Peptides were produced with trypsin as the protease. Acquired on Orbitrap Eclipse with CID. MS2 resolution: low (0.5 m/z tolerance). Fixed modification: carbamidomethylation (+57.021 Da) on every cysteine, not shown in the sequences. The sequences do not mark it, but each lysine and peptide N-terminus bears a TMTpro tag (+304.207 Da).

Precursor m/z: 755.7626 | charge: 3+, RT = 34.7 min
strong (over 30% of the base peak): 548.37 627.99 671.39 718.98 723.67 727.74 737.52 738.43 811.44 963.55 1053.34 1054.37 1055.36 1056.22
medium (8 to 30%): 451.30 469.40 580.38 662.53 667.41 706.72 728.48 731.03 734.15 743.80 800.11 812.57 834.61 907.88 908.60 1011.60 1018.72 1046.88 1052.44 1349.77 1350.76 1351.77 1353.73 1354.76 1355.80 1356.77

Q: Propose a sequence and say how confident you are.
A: KAESTESIGSSEK
Reliability: 99%

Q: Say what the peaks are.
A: y1+ 451.30 | b3++ 469.40 | y2+ 580.38 | b6++ 627.99 | b7-H2O++ 662.53 | y3+ 667.41 | b7++ 671.39 | b8-H2O++ 718.98 | b8++ 727.74 | b1+ 737.52 | b10++ 800.11 | y5+ 811.44 | y5+ M+1 812.57 | b11-H2O++ 834.61 | b12++ 907.88 | y7+ 1011.60

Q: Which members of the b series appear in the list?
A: b1, b3, b6, b7, b8, b10 and b12.